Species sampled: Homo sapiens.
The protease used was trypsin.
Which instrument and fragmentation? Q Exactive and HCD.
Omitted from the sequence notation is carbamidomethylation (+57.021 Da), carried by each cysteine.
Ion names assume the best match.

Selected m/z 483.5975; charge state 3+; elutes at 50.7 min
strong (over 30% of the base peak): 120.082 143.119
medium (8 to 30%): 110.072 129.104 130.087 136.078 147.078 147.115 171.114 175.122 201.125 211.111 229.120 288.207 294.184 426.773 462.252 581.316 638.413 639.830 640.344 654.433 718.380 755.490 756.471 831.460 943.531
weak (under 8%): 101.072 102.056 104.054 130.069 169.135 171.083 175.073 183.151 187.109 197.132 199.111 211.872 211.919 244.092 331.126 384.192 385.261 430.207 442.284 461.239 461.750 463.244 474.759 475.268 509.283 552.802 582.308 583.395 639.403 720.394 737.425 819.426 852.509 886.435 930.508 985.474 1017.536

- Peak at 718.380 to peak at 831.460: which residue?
  That is a gap of 113.080, so it matches leucine or isoleucine (L/I) (residue mass 113.084).

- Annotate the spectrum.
  147.115	y1 +K
294.184	y2 +F
197.132	y3 2+ +V
581.316	y5 +GM
718.380	y6 +H
831.460	y7 +L
930.508	y8 +V
509.283	y9 2+ +S
552.802	y10 2+ +S
639.830	y12 2+ +SS
171.114	b2 +GI
463.244	b10 2+
129.104	y1-H2O
130.087	y1-NH3
143.119	a2
147.078	SS-CO internal
175.073	SS internal
187.109	SV internal
201.125	IS internal
104.054	immonium M
110.072	immonium H
120.082	immonium F

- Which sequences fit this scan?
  {"GISSSSVLHGMVFK": "near certain, 99%"}

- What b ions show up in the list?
  b2 and b10.

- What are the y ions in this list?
  y1, y2, y3, y5, y6, y7, y8, y9, y10 and y12.

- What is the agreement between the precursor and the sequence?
  Against the calculated m/z of 483.5904, the error is +14.7 ppm.